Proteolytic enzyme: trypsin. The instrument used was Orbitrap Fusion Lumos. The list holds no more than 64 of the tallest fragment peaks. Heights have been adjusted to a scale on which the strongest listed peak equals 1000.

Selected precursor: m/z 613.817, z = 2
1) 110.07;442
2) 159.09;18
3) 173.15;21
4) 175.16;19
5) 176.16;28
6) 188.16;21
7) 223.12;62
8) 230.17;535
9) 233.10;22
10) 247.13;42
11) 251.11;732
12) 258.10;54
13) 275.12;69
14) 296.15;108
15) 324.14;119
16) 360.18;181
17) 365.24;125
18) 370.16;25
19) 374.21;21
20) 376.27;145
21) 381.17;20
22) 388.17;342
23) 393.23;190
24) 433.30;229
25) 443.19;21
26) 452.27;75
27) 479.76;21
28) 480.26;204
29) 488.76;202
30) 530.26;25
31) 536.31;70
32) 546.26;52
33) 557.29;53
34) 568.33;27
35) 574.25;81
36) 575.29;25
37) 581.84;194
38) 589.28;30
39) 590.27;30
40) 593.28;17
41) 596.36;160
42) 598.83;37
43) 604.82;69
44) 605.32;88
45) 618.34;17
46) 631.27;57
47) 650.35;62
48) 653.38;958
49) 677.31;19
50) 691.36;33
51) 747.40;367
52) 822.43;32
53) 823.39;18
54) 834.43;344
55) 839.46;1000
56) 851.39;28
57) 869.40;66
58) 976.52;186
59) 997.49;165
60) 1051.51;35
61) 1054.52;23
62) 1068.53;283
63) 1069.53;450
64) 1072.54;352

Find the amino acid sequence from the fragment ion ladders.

Neutral precursor mass: 1225.619 Da, from m/z 613.817 at charge 2+.

y ladder as read from the C-terminus, with water plus a proton (19.018) as the base:
y1 376.27: +357.25 = K(+229.16)
y2 433.30: +57.03 = G
y3 596.36: +163.06 = Y
y4 653.38: +57.02 = G
y5 839.46: +186.08 = W
y6 976.52: +137.06 = H
Remainder from the last y ion to MH+: 250.11 = a gap that may be S + Y (this step gives no order)

b ladder, read from the N-terminal end, beginning with a proton (1.007):
b2 251.11: +250.10 = a gap that may be S + Y (this step gives no order)
b3 388.17: +137.06 = H
b4 574.25: +186.08 = W
b5 631.27: +57.02 = G
Final b -> MH+ less water: 577.35 = a gap that this step does not resolve

So far the sequence reads <250.10>HWGYGK(tmt), with masses in place of the unread parts.

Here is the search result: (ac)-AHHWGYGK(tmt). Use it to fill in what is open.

- (ac)-AH: calculated 250.107, observed 250.10
Total: 1225.620 Da calculated, 1225.619 Da from the precursor.

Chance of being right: 99%
Marked peaks: y1 376.27 | y2 433.30 | y3 596.36 | y4 653.38 | y5 839.46 | y6 976.52 | y6++ 488.76 | y7++ 557.29 | b2 251.11 | b3 388.17 | b4 574.25 | b5 631.27 | y5-NH3 822.43 | b2-H2O 233.10 | b3-H2O 370.16 | a2 223.12 | a3 360.18 | a4 546.26 | int HH-CO 247.13 | int HH 275.12 | int HW-CO 296.15 | int HW 324.14 | int HWG 381.17 | Imm-H 110.07 | Imm-W 159.09 | cleaved tag 230.17